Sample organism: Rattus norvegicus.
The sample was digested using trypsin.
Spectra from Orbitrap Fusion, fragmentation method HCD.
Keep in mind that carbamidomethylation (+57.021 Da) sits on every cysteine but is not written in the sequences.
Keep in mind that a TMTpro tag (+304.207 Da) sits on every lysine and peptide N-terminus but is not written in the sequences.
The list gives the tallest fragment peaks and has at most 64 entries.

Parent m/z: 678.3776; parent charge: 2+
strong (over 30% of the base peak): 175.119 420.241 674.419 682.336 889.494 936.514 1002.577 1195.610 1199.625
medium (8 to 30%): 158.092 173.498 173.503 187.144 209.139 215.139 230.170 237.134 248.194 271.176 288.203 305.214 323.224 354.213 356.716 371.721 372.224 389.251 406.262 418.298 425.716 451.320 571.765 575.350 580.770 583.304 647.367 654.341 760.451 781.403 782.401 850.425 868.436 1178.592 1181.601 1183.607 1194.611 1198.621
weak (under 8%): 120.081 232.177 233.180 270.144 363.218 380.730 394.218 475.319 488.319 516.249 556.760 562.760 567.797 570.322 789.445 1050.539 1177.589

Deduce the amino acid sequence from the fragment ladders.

From precursor m/z 678.3776 and charge 2+, the neutral mass comes to 1354.741 Da.

y-ion series, C-terminus onward, starting at 19.018 (water plus a proton):
y1 175.119: +156.101 = R
y2 288.203: +113.084 = L/I
y3 389.251: +101.048 = T
y4 488.319: +99.068 = V
y5 575.350: +87.031 = S
y6 674.419: +99.069 = V
y7 789.445: +115.026 = D
y8 936.514: +147.069 = F
Beyond the last y ion, up to the whole peptide (MH+): 419.23 = D with the terminal +304.21

The b ions, taken from the N-terminus, build up from a proton (1.007):
b1 420.241: +419.234 = D with the terminal +304.21
b3 682.336: +262.095 = a gap consistent with D + F, or M + M
b4 781.403: +99.067 = V
b5 868.436: +87.033 = S

With a calculated mass of 1354.742 Da, DFDVSVTLR is the matched peptide. The mass differences alone cannot distinguish L from I.

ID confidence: almost certain
Annotated peaks:
y1: 175.119
y2: 288.203
y3: 389.251
y4: 488.319
y5: 575.350
y6: 674.419
y7: 789.445
y8: 936.514
b1: 420.241
b3: 682.336
b4: 781.403
b5: 868.436
y1-NH3: 158.092
y2-NH3: 271.176
y3-NH3: 372.224
b5-H2O: 850.425
b7-H2O: 1050.539
a3: 654.341
int. TL-CO: 187.144
int. TL: 215.139
imm(F): 120.081
intact tag: 305.214